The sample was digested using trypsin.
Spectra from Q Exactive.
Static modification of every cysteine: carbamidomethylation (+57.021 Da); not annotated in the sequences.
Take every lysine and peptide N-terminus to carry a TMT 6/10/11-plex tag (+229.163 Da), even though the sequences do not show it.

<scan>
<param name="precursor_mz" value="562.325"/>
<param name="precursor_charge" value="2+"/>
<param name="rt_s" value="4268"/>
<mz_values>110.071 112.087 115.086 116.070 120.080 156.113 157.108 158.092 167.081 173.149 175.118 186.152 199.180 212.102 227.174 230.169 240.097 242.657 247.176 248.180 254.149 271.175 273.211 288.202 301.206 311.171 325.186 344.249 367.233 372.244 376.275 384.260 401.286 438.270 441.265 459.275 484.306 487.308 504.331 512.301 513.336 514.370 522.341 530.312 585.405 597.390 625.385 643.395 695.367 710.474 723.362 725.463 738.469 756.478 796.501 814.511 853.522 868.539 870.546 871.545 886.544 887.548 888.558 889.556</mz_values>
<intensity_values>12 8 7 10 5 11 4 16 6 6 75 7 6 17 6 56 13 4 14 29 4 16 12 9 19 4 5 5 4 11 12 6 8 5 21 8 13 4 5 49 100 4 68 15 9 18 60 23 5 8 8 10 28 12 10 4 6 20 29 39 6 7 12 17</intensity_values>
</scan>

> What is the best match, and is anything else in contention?
AAS[+79.9663]ALLLR
Est. probability: 0.99

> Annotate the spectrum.
513.336	precursor-H3PO4 2+
175.118	y1
625.385	b5-H3PO4
230.169	cleaved tag
512.301	b4-H3PO4
738.469	b6-H3PO4
441.265	b3-H3PO4
301.206	b1
271.175	y2-NH3
158.092	y1-NH3
273.211	a1
372.244	b2
725.463	y7-H3PO4
288.202	y2
585.405	y5
401.286	y3
112.087	imm(R-NH3)
723.362	b5
199.180	LL-CO internal
227.174	LL internal
384.260	y3-NH3
344.249	a2
695.367	a5
514.370	y4
157.108	y1-H2O

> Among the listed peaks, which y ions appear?
y1, y2, y3, y4 and y5.

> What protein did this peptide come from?
Iron-sulfur cluster assembly enzyme ISCU (ISCU, Q9H1K1), residues 12 to 19.

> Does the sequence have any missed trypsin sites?
No missed cleavages.

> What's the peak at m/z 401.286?
m/z 401.286 = y3; the last 3 residues (LLR), charge 1+.